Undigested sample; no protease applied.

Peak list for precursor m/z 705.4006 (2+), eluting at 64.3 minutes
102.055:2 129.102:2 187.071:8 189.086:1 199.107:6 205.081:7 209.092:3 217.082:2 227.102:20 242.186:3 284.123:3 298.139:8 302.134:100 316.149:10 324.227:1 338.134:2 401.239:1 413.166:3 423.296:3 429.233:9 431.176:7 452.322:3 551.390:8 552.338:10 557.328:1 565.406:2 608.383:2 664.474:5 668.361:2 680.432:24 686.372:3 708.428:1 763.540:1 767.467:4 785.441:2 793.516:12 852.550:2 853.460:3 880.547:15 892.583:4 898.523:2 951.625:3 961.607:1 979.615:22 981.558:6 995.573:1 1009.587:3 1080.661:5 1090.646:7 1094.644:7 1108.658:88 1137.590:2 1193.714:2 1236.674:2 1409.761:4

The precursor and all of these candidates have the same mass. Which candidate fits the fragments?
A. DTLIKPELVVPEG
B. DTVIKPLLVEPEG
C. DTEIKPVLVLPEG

(B)
Per candidate, the matched b and y ions number 6 for A, 15 for B and 6 for C.

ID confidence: confident
Explained peaks:
y_2	205.08
y_3	302.13
y_4	431.18
y_8	853.46
y_9	981.56
y_10	1094.64
y_11	1193.71
b_2	217.08
b_3	316.15
b_4	429.23
b_5	557.33
b_7	767.47
b_8	880.55
b_9	979.62
b_10	1108.66
y_2-H2O	187.07
y_3-H2O	284.12
y_4-H2O	413.17
b_3-H2O	298.14
b_9-H2O	961.61
b_10-H2O	1090.65
a_2	189.09
a_4	401.24
a_8	852.55
a_9	951.63
a_10	1080.66
int. EP-CO	199.11
int. EP-H2O	209.09
int. EP	227.10
int. IK	242.19
int. PLL	324.23
int. PLLV	423.30
int. IKPL	452.32
int. PLLVE	552.34
immonium E	102.06